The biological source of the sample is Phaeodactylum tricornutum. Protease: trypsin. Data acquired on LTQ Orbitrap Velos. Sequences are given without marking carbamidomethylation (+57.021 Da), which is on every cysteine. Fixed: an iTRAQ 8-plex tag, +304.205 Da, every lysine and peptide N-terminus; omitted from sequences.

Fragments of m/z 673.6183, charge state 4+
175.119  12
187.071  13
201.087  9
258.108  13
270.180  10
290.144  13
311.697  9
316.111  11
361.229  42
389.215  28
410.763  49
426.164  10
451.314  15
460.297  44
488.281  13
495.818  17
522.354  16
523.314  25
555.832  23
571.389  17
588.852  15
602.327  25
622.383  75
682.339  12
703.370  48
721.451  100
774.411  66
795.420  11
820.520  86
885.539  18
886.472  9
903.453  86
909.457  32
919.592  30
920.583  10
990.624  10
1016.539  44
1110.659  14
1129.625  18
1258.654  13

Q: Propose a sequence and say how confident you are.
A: {"FAVVVVAEGAGEELLEATNVVDR": 0.99}

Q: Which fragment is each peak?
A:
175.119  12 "y1"
187.071  13 "internal EG"
201.087  9 "internal AE"
258.108  13 "internal AEG"
270.180  10 "internal AVV"
290.144  13 "y2"
311.697  9 "unknown"
316.111  11 "internal GEE"
361.229  42 "unknown"
389.215  28 "y3"
410.763  49 "unknown"
426.164  10 "unknown"
451.314  15 "unknown"
460.297  44 "unknown"
488.281  13 "y4"
495.818  17 "unknown"
522.354  16 "unknown"
523.314  25 "b2"
555.832  23 "unknown"
571.389  17 "unknown"
588.852  15 "unknown"
602.327  25 "y5"
622.383  75 "b3"
682.339  12 "unknown"
703.370  48 "y6"
721.451  100 "b4"
774.411  66 "y7"
795.420  11 "unknown"
820.520  86 "b5"
885.539  18 "unknown"
886.472  9 "unknown"
903.453  86 "y8"
909.457  32 "unknown"
919.592  30 "b6"
920.583  10 "unknown"
990.624  10 "b7"
1016.539  44 "y9"
1110.659  14 "unknown"
1129.625  18 "y10"
1258.654  13 "y11"

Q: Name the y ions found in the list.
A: y1, y2, y3, y4, y5, y6, y7, y8, y9, y10 and y11.

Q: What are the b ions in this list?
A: b2, b3, b4, b5, b6 and b7.

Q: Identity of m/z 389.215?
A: The signal at m/z 389.215 corresponds to y3, namely the last 3 residues (VDR), charge 1+.